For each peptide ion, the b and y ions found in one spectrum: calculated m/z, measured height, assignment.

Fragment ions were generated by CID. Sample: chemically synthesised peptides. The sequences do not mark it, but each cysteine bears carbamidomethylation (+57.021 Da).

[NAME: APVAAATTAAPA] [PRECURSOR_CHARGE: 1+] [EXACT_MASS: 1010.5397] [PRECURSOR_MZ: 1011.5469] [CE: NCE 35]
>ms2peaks
    410.240,2 = b5
    481.277,2 = b6
    582.325,3 = b7
    683.372,7 = b8
    754.409,27 = b9
    825.446,100 = b10
    922.499,1 = b11
    940.510,2 = y11

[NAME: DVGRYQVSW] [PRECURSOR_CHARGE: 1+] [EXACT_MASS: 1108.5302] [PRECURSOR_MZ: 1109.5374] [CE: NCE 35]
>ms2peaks
    428.225,2 = b4
    591.289,1 = b5
    719.347,2 = b6
    818.416,3 = b7
    838.421,1 = y6
    895.442,4 = y7
    905.448,5 = b8
    994.510,100 = y8

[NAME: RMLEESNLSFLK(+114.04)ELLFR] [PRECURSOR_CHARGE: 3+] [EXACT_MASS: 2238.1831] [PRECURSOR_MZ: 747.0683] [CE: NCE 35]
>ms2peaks
    288.149,4 = b2
    322.187,87 = y2
    330.163,3 = b5++
    339.203,2 = y5++
    373.679,20 = b6++
    401.233,9 = b3
    430.700,6 = b7++
    435.271,70 = y3
    460.272,23 = y6++
    487.242,18 = b8++
    516.814,32 = y7++
    530.276,22 = b4
    548.355,42 = y4
    590.348,39 = y8++
    604.292,13 = b10++
    633.864,40 = y9++
    659.318,37 = b5
    660.834,21 = b11++
    677.398,100 = y5
    690.406,38 = y10++
    781.903,16 = b12++
    790.943,5 = y12++
    846.425,15 = b13++
    855.465,4 = y13++
    860.393,39 = b7
    902.967,35 = b14++
    919.536,72 = y6
    959.509,73 = b15++
    973.477,49 = b8
    976.528,6 = y15++
    1032.620,50 = y7
    1042.048,7 = y16++
    1060.509,37 = b9
    1179.688,18 = y8
    1207.578,41 = b10
    1266.720,15 = y9
    1320.662,37 = b11
    1379.805,1 = y10